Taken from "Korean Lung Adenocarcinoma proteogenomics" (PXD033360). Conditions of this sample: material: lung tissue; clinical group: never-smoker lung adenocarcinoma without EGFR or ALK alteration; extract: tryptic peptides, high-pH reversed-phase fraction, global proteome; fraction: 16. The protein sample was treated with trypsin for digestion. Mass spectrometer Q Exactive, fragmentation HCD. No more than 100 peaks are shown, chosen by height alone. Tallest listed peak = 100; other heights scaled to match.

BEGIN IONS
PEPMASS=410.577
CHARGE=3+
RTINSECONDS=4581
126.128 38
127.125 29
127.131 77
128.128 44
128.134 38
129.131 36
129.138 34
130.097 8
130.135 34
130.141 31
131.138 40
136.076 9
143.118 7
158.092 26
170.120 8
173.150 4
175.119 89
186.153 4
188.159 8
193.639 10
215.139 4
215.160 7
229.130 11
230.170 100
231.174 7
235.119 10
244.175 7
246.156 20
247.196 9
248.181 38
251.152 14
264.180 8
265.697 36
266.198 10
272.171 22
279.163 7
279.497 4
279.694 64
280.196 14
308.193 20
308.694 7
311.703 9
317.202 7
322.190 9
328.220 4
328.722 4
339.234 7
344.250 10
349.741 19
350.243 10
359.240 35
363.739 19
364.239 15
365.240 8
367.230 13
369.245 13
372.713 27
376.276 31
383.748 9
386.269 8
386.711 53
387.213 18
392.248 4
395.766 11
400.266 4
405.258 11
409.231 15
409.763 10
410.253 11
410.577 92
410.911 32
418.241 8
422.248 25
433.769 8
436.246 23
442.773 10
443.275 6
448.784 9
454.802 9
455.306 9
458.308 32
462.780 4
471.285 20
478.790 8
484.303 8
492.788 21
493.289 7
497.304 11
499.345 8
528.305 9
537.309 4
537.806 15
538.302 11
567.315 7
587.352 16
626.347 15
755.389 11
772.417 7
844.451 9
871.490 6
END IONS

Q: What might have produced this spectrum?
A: (+229.16)-RQEEVLAR (99%)

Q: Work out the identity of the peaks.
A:
reporter ion 126.128
reporter ion 127.125
reporter ion 127.131
reporter ion 128.128
reporter ion 128.134
reporter ion 129.131
reporter ion 129.138
reporter ion 130.135
reporter ion 130.141
reporter ion 131.138
y1-NH3 158.092
y1 175.119
b1 2+ 193.639
y2-NH3 229.130
intact tag 230.170
intact tag iso1 231.174
y2 246.156
b3 2+ 322.190
y3 359.240
b1 386.269
b4 2+ 386.711
b4 2+ iso1 387.213
prec 3+ 410.577
prec 3+ iso1 410.911
b5 2+ 436.246
y4 458.308
b6 2+ 492.788
b6 2+ iso1 493.289
b2-NH3 497.304
b7 2+ 528.305
y5 587.352
b3-NH3 626.347
b4-NH3 755.389
b4 772.417
y7 844.451
b5 871.490